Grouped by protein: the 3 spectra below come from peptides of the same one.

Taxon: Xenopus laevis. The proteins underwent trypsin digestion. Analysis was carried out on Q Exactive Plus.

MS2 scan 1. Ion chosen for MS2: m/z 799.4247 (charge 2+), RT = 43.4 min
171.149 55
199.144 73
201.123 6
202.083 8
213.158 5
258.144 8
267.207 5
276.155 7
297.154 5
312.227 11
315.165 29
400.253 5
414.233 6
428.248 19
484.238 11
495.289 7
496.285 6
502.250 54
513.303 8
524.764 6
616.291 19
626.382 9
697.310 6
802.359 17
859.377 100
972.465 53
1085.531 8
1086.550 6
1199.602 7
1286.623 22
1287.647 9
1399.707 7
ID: VVISNLIGGENPEEK, 0.99
Annotated peaks: {"a2+": 171.149, "b2+": 199.144, "internal IS": 201.123, "internal SN": 202.083, "internal VI": 213.158, "y2-H2O+": 258.144, "y2+": 276.155, "internal ISN-H2O": 297.154, "b3+": 312.227, "internal ISN": 315.165, "internal VISN": 414.233, "internal ISNL": 428.248, "y4-H2O+": 484.238, "b5-H2O+": 495.289, "y4+": 502.250, "b5+": 513.303, "y5+": 616.291, "b6+": 626.382, "y7+": 802.359, "y8+": 859.377, "y9+": 972.465, "y10+": 1085.531, "y11+": 1199.602, "y12+": 1286.623, "y13+": 1399.707}

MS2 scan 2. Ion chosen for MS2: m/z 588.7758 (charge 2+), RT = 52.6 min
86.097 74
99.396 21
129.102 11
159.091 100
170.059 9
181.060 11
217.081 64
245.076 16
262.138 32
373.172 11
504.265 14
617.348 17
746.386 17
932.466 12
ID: DEWELLEDK, 0.99
Annotated peaks: {"Imm-L/I": 86.097, "y1-H2O+": 129.102, "Imm-W": 159.091, "a2+": 217.081, "b2+": 245.076, "y2+": 262.138, "y3-H2O+": 373.172, "y4+": 504.265, "y5+": 617.348, "y6+": 746.386, "y7+": 932.466}

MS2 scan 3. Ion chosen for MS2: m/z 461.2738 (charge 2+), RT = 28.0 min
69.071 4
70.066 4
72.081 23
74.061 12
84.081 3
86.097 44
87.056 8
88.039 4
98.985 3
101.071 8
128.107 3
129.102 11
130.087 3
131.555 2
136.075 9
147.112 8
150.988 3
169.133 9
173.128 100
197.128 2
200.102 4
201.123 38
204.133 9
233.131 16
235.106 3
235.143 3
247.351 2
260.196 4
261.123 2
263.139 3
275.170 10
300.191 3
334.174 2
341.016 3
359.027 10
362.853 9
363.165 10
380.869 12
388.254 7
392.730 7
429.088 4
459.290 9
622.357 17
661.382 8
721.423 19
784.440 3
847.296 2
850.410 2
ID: SIVYAQLK, 0.99
Annotated peaks: {"Imm-V": 72.081, "Imm-K-NH3": 84.081, "Imm-L/I": 86.097, "Imm-Q": 101.071, "y1-H2O+": 129.102, "y1-NH3+": 130.087, "Imm-Y": 136.075, "y1+": 147.112, "a2+": 173.128, "internal AQ": 200.102, "b2+": 201.123, "internal YA": 235.106, "internal VY-CO": 235.143, "y2+": 260.196, "internal VY": 263.139, "b3+": 300.191, "internal VYA": 334.174, "internal YAQ": 363.165, "y3+": 388.254, "y4+": 459.290, "y5+": 622.357, "y6+": 721.423}

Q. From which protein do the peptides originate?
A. MGC83495 protein (vwa5a.2.L, Q6IND5).

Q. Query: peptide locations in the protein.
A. SIVYAQLK (496-503), VVISNLIGGENPEEK (550-564), DEWELLEDK (818-826).

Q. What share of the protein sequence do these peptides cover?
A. They cover 32 of 861 residues (4%).